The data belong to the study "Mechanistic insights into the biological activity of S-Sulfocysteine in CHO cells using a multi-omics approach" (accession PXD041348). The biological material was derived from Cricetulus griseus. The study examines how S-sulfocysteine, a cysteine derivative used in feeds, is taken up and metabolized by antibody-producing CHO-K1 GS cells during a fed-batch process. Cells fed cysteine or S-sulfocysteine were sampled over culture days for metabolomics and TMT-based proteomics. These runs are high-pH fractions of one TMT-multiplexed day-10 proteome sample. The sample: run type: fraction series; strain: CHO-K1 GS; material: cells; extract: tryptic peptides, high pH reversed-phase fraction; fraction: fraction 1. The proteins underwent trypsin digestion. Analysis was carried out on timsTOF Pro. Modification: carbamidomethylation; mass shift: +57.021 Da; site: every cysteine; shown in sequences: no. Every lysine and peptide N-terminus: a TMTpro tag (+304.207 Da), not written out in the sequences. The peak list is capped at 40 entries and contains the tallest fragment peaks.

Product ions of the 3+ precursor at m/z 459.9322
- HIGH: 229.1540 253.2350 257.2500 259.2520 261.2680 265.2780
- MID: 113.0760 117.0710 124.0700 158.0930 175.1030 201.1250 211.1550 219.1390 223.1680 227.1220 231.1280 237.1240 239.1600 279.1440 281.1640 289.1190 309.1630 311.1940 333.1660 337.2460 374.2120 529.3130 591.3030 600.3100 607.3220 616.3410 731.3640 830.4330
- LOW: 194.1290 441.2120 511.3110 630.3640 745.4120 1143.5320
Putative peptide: SRVDIEQAR
Confidence: fairly high, 90%
Formula: C51[13C]7H101N17[15N]2O19 | Calculated mass: 1376.7697 Da | Precursor mass error: +3.7 ppm | Cleavages seen: 4 of 8 | Neutral mass: 1376.775 Da | Order not shown by the fragments: S1-R2, I5-E6, Q7-R9
Ion assignments: 374.2120 y3, 616.3410 y5, 731.3640 y6, 830.4330 y7, 158.0930 y1-NH3, 745.4120 b4-NH3